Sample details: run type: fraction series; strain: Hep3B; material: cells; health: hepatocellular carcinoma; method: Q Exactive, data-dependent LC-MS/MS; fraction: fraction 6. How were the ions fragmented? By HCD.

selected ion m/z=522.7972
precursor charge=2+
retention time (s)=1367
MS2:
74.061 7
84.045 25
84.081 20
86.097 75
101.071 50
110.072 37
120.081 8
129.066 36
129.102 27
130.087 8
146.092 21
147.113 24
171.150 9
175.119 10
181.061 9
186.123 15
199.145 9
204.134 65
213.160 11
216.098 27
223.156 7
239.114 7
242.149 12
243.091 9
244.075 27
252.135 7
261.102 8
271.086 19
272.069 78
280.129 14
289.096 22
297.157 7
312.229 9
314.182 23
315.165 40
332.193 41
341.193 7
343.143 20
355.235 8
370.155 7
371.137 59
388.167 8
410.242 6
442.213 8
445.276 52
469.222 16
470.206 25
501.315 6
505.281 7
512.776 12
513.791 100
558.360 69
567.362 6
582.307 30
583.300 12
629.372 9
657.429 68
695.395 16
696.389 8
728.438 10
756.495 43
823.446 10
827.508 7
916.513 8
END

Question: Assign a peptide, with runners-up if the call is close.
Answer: QC[Carbamidomethyl]VVLLQGK, 99%

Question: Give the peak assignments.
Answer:
m/z 84.05: Imm-Q-NH3
m/z 84.08: Imm-K-NH3
m/z 86.10: Imm-L/I
m/z 101.07: a1
m/z 129.10: y1-H2O
m/z 130.09: y1-NH3
m/z 147.11: y1
m/z 171.15: internal VV-CO
m/z 186.12: y2-H2O
m/z 199.15: internal VV
m/z 204.13: y2
m/z 213.16: internal VL
m/z 242.15: internal LQ
m/z 261.10: a2
m/z 271.09: b2-H2O
m/z 272.07: b2-NH3
m/z 289.10: b2
m/z 312.23: internal VVL
m/z 314.18: y3-H2O
m/z 315.17: y3-NH3
m/z 332.19: y3
m/z 355.24: internal LLQ
m/z 370.16: b3-H2O
m/z 371.14: b3-NH3
m/z 388.17: b3
m/z 445.28: y4
m/z 469.22: b4-H2O
m/z 470.21: b4-NH3
m/z 513.79: precursor-H2O(2+)
m/z 558.36: y5
m/z 582.31: b5-H2O
m/z 657.43: y6
m/z 695.40: b6-H2O
m/z 756.50: y7
m/z 823.45: b7-H2O